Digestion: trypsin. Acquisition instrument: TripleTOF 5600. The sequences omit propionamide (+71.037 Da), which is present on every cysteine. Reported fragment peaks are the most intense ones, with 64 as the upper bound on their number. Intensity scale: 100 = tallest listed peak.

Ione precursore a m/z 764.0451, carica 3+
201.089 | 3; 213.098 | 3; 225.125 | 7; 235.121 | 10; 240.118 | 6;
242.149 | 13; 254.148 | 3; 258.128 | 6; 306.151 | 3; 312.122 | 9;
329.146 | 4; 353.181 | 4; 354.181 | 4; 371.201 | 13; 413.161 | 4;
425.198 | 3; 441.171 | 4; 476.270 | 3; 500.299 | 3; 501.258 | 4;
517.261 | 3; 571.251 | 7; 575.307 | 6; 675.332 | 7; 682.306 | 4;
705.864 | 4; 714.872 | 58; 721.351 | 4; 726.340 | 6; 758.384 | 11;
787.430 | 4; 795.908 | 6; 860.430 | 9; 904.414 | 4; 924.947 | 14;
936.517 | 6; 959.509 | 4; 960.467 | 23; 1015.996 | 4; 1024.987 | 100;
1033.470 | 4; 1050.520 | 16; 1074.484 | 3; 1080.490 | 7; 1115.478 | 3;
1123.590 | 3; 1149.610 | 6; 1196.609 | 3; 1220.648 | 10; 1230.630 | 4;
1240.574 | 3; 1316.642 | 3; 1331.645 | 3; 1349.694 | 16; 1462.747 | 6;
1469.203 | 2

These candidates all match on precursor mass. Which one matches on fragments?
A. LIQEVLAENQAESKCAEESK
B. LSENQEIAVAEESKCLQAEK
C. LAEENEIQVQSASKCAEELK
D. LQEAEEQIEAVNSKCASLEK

D - LQEAEEQIEAVNSKCASLEK. Per candidate, the matched b and y ions number 0 for A, 0 for B, 0 for C and 11 for D.

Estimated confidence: 99%
Labelled peaks: y18^2 (1024.99) | y17^2 (960.47) | y9 (1050.52) | y16^2 (924.95) | b2 (242.15) | y15^2 (860.43) | y12^2 (675.33) | b2-NH3 (225.13) | y19-NH3^2 (1080.49) | y14^2 (795.91) | y13 (1462.75) | internal-QEA (329.15) | b3-H2O (353.18) | b6-H2O (682.31) | y6 (721.35) | y18-H2O^2 (1016.00) | b4-NH3 (425.20) | y4 (476.27) | y12-H2O (1331.65)